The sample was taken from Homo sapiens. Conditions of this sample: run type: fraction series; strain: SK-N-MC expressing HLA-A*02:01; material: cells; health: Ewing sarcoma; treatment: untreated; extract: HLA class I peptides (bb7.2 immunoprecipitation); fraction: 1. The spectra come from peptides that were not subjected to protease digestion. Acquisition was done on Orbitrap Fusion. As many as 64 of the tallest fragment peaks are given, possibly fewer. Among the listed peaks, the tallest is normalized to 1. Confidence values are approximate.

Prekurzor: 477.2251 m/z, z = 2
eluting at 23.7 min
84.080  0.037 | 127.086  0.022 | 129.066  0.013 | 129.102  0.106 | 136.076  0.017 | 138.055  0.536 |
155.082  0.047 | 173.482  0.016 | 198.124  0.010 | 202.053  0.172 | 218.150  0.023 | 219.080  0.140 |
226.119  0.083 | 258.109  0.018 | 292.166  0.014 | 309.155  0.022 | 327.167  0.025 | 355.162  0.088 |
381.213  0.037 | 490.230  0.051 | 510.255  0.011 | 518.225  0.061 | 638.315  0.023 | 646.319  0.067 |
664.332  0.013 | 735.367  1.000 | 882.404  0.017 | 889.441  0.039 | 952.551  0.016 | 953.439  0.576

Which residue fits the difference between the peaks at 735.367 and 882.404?
Taking the difference yields 147.037, in agreement with methionine (M) with oxidation, residue mass 147.035.

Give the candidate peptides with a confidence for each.
AM(ox)PGAEYKA
Posterior probability: 0.99

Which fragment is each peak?
84.080	Imm-K-NH3
136.076	Imm-Y
155.082	b2-CH4SO
218.150	y2
219.080	b2
226.119	internal PGA
258.109	internal GAE
309.155	b4-CH4SO
355.162	internal PGAE
381.213	y3
510.255	y4
518.225	internal PGAEY
638.315	y6
646.319	internal PGAEYK
735.367	y7
882.404	y8
953.439	prec

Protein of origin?
RRP12-like protein (RRP12, Q5JTH9), residues 1227 to 1235.

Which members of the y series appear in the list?
y2, y3, y4, y6, y7 and y8.